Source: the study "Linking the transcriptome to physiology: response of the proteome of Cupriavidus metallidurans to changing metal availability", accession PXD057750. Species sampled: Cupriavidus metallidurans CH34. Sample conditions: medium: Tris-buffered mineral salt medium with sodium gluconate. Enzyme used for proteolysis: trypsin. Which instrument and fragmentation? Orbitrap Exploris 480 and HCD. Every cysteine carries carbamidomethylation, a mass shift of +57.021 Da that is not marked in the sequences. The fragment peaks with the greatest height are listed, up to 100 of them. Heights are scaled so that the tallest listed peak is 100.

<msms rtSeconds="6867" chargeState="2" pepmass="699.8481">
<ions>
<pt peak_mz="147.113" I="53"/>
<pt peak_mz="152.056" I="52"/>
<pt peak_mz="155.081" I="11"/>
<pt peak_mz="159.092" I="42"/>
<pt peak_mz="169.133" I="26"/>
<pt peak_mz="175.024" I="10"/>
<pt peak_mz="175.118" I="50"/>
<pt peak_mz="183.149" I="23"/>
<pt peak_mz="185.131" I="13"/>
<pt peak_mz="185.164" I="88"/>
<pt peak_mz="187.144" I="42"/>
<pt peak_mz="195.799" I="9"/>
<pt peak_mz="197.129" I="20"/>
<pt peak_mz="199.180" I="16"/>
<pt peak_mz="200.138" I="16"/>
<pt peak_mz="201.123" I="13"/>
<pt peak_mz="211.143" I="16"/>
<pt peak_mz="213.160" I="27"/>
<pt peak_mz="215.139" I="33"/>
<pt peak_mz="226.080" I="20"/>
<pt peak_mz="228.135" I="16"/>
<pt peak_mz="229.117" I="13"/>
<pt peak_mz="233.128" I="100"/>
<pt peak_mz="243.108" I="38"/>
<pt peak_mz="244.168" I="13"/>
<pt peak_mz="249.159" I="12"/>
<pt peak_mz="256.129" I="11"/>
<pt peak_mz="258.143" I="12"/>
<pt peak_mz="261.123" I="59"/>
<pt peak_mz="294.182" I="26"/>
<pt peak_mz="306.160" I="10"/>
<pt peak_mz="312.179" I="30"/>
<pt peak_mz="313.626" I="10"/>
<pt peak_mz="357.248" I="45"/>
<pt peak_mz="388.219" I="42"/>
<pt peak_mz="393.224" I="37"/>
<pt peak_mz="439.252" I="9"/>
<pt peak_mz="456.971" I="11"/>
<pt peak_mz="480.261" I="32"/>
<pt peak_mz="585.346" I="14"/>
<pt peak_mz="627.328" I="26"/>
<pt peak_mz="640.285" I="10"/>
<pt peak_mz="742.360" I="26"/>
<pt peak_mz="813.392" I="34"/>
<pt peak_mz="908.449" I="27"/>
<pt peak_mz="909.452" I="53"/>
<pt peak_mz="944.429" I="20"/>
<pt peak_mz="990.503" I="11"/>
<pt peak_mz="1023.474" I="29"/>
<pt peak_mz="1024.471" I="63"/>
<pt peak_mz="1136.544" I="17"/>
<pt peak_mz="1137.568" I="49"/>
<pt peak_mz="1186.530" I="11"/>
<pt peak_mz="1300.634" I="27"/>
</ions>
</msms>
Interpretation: VLNQMAN[+0.9840]FWFK
Reliability: 99%
Formula: C67H95N15O16S | Theoretical neutral mass: 1397.6802 Da | Share of listed intensity explained: 25% | Bonds covered: 8 of 10 | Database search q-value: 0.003 | Source protein: Phosphoribosylaminoimidazole-succinocarboxamide synthase (purC, Q1LR36) | Position in protein: 57-67 | Species: Cupriavidus metallidurans | Observed mass: 1397.682 Da | Stretches of unproven order: V1-L2, N3-Q4
Peak annotations: 147.113 = y1; 294.182 = y2; 480.261 = y3; 627.328 = y4; 742.360 = y5; 813.392 = y6; 944.429 = y7; 1186.530 = y9; 213.160 = b2; 185.164 = a2; 159.092 = imm W